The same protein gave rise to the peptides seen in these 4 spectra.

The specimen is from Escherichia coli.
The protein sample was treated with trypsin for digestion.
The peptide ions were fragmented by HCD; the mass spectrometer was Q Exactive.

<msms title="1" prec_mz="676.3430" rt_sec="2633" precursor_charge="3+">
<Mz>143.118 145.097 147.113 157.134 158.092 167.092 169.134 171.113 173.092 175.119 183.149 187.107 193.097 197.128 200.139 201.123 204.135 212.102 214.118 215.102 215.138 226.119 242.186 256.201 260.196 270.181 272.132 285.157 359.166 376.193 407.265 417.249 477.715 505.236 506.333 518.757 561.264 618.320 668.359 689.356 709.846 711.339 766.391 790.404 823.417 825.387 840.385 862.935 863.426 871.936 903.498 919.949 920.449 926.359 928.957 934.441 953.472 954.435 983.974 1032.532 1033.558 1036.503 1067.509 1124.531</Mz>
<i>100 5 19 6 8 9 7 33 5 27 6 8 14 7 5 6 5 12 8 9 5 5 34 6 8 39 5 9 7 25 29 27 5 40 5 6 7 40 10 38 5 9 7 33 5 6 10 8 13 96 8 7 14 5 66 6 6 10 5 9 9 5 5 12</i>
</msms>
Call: AVNPNIRDDELTAIESNR
Assignment confidence: 0.99
Peak assignments: a2+ at 143.118, internal TA-CO at 145.097, y1-NH3+ at 158.092, b2+ at 171.113, internal TA at 173.092, y1+ at 175.119, internal LT-H2O at 197.128, internal NP at 212.102, internal VN at 214.118, internal LT at 215.138, y2-NH3+ at 272.132, b3+ at 285.157, y3-NH3+ at 359.166, y3+ at 376.193, y4+ at 505.236, y5+ at 618.320, y6+ at 689.356, y12++ at 709.846, internal PNIRDD at 711.339, y13++ at 766.391, y7+ at 790.404, y14++ at 823.417, y15-H2O++ at 862.935, y15++ at 871.936, y16-H2O++ at 919.949, y16-NH3++ at 920.449, y16++ at 928.957, y9+ at 1032.532, b10+ at 1124.531

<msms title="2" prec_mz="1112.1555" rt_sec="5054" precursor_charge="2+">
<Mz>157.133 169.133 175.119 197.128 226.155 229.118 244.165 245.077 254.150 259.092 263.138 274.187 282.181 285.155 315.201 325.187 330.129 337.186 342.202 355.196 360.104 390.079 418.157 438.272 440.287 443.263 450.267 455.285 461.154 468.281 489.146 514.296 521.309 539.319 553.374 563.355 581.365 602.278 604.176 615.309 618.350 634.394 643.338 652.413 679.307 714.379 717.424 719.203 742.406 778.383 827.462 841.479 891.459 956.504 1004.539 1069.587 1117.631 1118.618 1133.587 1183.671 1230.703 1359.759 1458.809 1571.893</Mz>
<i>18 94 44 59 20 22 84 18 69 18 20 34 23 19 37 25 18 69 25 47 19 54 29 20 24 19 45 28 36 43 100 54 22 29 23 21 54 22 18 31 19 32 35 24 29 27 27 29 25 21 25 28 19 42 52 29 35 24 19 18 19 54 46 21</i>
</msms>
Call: ALPVGTLLVELIYVVEAQAPK
Assignment confidence: 0.99
Peak assignments: a2+ at 157.133, y2-H2O+ at 226.155, y2+ at 244.165, internal PVG at 254.150, b3+ at 282.181, y3+ at 315.201, internal LVE at 342.202, internal PVGT at 355.196, b5+ at 438.272, y4+ at 443.263, internal LLVE at 455.285, internal PVGTL at 468.281, y5+ at 514.296, b6-H2O+ at 521.309, b6+ at 539.319, internal PVGTLL at 581.365, b7-H2O+ at 634.394, y6+ at 643.338, b7+ at 652.413, y7+ at 742.406, y8+ at 841.479, y9+ at 1004.539, y10+ at 1117.631, y11+ at 1230.703, y12+ at 1359.759, y13+ at 1458.809, y14+ at 1571.893

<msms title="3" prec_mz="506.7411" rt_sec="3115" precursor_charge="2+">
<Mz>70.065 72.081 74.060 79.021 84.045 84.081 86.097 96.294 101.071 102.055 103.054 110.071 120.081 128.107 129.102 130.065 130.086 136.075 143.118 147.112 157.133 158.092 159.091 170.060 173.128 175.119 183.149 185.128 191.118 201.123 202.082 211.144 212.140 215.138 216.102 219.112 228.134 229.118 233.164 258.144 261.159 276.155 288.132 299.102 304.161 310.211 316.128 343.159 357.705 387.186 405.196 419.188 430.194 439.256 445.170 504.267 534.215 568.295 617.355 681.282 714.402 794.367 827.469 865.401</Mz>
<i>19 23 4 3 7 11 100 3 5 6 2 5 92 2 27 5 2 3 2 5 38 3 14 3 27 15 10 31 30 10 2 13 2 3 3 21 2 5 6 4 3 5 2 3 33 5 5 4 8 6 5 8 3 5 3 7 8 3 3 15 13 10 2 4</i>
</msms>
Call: FALFDDER
Assignment confidence: 0.99
Peak assignments: Imm-E-H2O at 84.045, Imm-L/I at 86.097, Imm-E at 102.055, Imm-F at 120.081, internal AL-CO at 157.133, y1-NH3+ at 158.092, y1+ at 175.119, internal AL at 185.128, a2+ at 191.118, b2+ at 219.112, internal LF-CO at 233.164, internal LF at 261.159, y2+ at 304.161, y3+ at 419.188, y4+ at 534.215, y5+ at 681.282, y6+ at 794.367, y7+ at 865.401

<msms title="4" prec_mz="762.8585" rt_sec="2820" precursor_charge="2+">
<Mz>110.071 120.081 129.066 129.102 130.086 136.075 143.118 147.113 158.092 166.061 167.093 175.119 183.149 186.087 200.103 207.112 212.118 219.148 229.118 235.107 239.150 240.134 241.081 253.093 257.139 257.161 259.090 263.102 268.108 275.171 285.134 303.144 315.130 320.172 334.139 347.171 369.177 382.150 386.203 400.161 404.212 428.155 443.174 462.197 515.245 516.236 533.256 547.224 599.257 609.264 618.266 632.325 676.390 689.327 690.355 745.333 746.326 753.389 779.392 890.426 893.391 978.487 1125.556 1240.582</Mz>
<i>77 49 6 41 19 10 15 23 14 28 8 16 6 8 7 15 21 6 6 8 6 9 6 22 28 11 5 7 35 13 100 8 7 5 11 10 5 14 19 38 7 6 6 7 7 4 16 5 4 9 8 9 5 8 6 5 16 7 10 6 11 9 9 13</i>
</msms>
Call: FHDFAQFVEEQK
Assignment confidence: 0.99
Peak assignments: Imm-H at 110.071, Imm-F at 120.081, y1-H2O+ at 129.102, y1-NH3+ at 130.086, y1+ at 147.113, internal AQ at 200.103, internal VE at 229.118, internal DF-CO at 235.107, internal EE-H2O at 241.081, internal HD at 253.093, a2+ at 257.139, y2-H2O+ at 257.161, internal EE at 259.090, internal DF at 263.102, y2+ at 275.171, b2+ at 285.134, internal DFA at 334.139, internal FAQ at 347.171, b3-H2O+ at 382.150, y3-H2O+ at 386.203, b3+ at 400.161, y3+ at 404.212, internal DFAQ at 462.197, y4-H2O+ at 515.245, y4+ at 533.256, b4+ at 547.224, b5+ at 618.266, y5+ at 632.325, y11++ at 689.327, b6+ at 746.326, y6+ at 779.392, y7-NH3+ at 890.426, b7+ at 893.391, y8+ at 978.487, y9+ at 1125.556, y10+ at 1240.582

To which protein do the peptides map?
RNA polymerase-associated protein RapA (rapA, P60241).

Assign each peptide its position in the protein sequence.
FALFDDER (227-234), FHDFAQFVEEQK (336-347), ALPVGTLLVELIYVVEAQAPK (808-828), AVNPNIRDDELTAIESNR (926-943).

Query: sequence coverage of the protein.
6% of the sequence (59 out of 968 residues).